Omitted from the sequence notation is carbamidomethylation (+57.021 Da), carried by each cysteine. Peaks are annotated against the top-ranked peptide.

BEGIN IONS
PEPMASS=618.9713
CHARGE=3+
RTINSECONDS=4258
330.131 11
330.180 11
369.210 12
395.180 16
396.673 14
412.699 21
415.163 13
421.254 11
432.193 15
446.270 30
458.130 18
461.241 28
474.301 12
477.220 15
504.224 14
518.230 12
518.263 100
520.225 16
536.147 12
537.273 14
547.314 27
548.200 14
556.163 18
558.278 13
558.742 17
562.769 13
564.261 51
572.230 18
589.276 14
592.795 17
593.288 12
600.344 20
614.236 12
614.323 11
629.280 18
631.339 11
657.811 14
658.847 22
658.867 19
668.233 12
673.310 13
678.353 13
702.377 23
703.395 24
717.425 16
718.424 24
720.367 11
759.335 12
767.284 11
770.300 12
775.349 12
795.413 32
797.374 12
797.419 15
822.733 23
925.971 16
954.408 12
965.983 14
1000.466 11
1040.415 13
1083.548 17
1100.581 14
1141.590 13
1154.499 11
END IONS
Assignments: y5 at 461.241, y6 at 518.263, b5 at 564.261, y7-NH3 at 614.323, y8 at 702.377
Interpretation: LADTYLM[Oxidation]EAEALGGTGAR (confidence 0.60); else anything else (confidence 0.40)
Neutral mass: 1853.892 Da

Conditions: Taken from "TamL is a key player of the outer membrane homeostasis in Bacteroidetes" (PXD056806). organism=Flavobacterium johnsoniae. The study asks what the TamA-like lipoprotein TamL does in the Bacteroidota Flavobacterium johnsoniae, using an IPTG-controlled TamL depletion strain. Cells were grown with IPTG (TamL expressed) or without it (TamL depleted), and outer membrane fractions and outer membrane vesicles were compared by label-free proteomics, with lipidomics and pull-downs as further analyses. Recorded for this sample: medium: CYE medium. Protein cleavage by trypsin. Data acquired on timsTOF Pro.